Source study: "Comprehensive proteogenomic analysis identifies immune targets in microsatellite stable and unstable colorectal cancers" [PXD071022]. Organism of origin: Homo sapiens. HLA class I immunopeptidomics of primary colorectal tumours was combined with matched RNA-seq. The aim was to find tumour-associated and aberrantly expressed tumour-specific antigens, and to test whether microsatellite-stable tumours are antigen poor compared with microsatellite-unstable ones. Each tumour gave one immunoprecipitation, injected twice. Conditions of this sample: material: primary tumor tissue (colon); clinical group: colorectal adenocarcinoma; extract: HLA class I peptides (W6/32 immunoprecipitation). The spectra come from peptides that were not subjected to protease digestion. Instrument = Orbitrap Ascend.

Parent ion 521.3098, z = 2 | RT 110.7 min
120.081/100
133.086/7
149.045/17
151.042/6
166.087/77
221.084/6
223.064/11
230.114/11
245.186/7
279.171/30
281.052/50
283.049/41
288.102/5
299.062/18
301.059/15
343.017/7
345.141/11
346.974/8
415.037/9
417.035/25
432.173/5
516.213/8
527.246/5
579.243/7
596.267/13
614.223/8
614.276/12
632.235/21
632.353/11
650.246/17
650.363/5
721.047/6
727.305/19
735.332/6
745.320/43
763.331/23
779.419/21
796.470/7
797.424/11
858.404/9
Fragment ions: y2 +LL = 245.186, b6 = 650.363, b7 +F = 797.424, b6-H2O = 632.353, b7-H2O = 779.419, immonium F = 120.081
Top hit: AHQVLTFLL
Est. probability: 90%
Competing matches: none in contention
Modified residues: none | Elemental formula: C50H80N12O12 | Monoisotopic mass: 1040.6019 Da | Error: +3.1 ppm | Share of listed intensity explained: 22% | Bond coverage: 2 of 8 | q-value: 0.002 | Neutral mass: 1040.605 Da